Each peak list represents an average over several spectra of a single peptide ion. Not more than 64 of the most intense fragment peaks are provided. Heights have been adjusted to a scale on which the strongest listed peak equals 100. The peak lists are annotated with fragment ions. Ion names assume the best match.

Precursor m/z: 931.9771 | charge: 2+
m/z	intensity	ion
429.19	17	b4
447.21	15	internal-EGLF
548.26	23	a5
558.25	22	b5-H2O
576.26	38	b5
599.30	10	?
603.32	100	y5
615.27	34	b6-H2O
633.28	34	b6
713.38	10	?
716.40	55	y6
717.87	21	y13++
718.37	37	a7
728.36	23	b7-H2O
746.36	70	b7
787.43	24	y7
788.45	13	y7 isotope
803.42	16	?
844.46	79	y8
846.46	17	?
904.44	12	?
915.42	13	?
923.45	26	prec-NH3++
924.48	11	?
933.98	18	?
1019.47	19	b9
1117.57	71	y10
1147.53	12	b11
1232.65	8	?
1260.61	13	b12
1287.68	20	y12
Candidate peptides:
1. EEGLFGLWSGALPTVMR | 0.99
Monoisotopic mass: 1861.9397 Da
Matched intensity: 87%
Order not shown by the fragments: E1-L4, W8-S9, P13-R17

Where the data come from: The sample originates from Zea mays. Spectra were acquired by CID fragmentation.